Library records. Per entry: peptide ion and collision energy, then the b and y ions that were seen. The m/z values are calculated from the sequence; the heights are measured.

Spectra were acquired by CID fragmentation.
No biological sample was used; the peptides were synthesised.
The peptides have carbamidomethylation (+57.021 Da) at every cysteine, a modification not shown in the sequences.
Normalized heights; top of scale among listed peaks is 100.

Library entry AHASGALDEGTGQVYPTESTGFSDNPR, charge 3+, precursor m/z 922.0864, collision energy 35
272.172 2 y2
386.215 7 y3
501.242 5 y4
534.241 2 b12++
555.247 2 y10++
588.274 25 y5
598.271 12 b13++
605.770 2 y11++
608.315 5 b7
647.805 45 b14++
654.297 100 y12++
723.342 6 b8
729.336 76 b15++
735.828 89 y13++
777.863 2 b16++
785.363 6 y14++
792.363 29 y7
828.387 8 b17++
849.392 3 y15++
852.385 8 b9
877.903 4 y16++
893.411 49 y8
909.406 2 b10
936.424 5 b19++
956.937 6 y18++
980.443 29 y9
986.948 15 b20++
1010.454 4 b11
1015.458 9 b21++
1021.458 6 y19++
1067.475 2 b12
1078.972 2 y20++
1088.993 25 b22++
1109.486 8 y10
1132.509 7 b23++
1135.514 1 y21++
1190.022 10 b24++
1195.534 9 b13
1210.533 4 y11
1243.059 1 y24++
1247.044 24 b25++
1294.602 31 b14
1295.570 28 b26++
1307.586 96 y12
1457.666 40 b15
1470.650 27 y13
1569.718 2 y14

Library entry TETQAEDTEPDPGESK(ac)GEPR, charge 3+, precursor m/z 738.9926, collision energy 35
229.622 1 y4++
272.172 19 y2
314.674 1 y5++
332.145 2 b3
358.190 3 y6++
401.214 3 y3
422.712 3 y7++
451.222 3 y8++
458.236 20 y4
460.204 4 b4
499.749 64 y9++
531.241 7 b5
557.262 4 y10++
605.789 100 y11++
628.341 6 y5
660.284 34 b6
670.310 34 y12++
715.373 24 y6
720.834 20 y13++
775.310 7 b7
778.347 61 y14++
842.868 8 y15++
844.416 5 y7
876.358 19 b8
878.387 7 y16++
879.371 7 b16++
901.437 3 y8
942.416 9 y17++
972.403 14 b18++
992.940 2 y18++
998.490 12 y9
1005.401 71 b9
1020.929 3 b19++
1057.461 4 y19++
1102.453 2 b10
1113.517 3 y10
1210.570 8 y11
1217.480 18 b11
1500.597 2 b14

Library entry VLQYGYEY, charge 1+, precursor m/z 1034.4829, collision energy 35
311.124 1 y2
341.218 5 b3
474.187 2 y3
504.282 10 b4
561.303 11 b5
694.272 45 y5
724.366 56 b6
822.330 30 y6
853.409 100 b7
935.415 2 y7

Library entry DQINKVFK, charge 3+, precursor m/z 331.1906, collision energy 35
147.113 3 y1
197.128 2 y3++
244.093 18 b2
261.176 3 y4++
294.181 14 y2
300.161 14 b5++
318.197 23 y5++
349.695 1 b6++
357.177 2 b3
374.739 100 y6++
393.250 5 y3
423.229 2 b7++
438.769 4 y7++

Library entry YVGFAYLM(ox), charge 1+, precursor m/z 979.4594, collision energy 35
279.137 4 y2
442.201 32 y3
467.229 4 b4
513.238 17 y4
538.266 17 b5
660.306 10 y5
701.329 62 b6
717.328 45 y6
814.413 100 b7
816.396 3 y7

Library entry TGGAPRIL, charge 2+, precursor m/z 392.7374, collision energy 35
159.076 10 b2
216.098 14 b3
249.674 2 y4++
287.135 58 b4
313.703 3 y6++
327.190 5 b7++
342.214 1 y7++
384.188 7 b5
498.340 100 y4
569.377 4 y5
626.398 26 y6
653.373 2 b7
683.420 4 y7

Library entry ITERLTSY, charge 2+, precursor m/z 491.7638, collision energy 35
182.081 45 y1
215.139 21 b2
250.645 6 b4++
269.113 75 y2
344.182 2 b3
357.711 2 b6++
370.161 14 y3
401.227 14 b7++
435.222 6 y7++
483.245 97 y4
500.283 7 b4
613.367 29 b5
639.346 11 y5
714.414 100 b6
768.389 73 y6
801.446 70 b7
869.436 27 y7

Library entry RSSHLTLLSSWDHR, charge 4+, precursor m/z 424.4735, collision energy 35
156.593 4 y2++
166.090 3 b3++
175.119 5 y1
214.106 2 y3++
228.126 2 b6+++
234.619 10 b4++
244.140 2 b2
263.121 1 y6+++
291.161 8 b5++
300.816 2 y7+++
303.515 2 b8+++
307.146 7 y4++
312.178 27 y2
331.172 4 b3
332.526 11 b9+++
338.510 3 y8+++
341.685 11 b6++
350.662 7 y5++
361.537 3 b10+++
372.193 5 y9+++
394.178 11 y6++
398.227 15 b7++
409.888 15 y10+++
427.205 2 y3
450.720 10 y7++
454.769 11 b8++
455.574 5 y11+++
468.231 25 b4
484.585 3 y12+++
498.285 100 b9++
507.262 15 y8++
513.595 15 y13+++
541.801 3 b10++
557.786 31 y9++
581.315 4 b5
613.284 8 y4
614.328 12 y10++
634.841 3 b11++
682.363 3 b6
692.354 4 b12++
700.316 4 y5
787.348 5 y6
795.447 2 b7
900.432 1 y7

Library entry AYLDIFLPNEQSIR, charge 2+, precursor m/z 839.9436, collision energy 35
288.203 2 y2
348.192 3 b3
375.235 5 y3
463.219 17 b4
503.294 14 y4
576.303 34 b5
608.838 13 y10++
632.336 3 y5
722.893 1 y12++
723.371 88 b6
746.379 5 y6
843.432 3 y7
933.508 2 b8
956.516 92 y8
1047.551 1 b9
1103.584 100 y9
1176.594 4 b10
1216.668 12 y10
1304.652 4 b11
1331.695 9 y11
1391.684 1 b12
1504.768 4 b13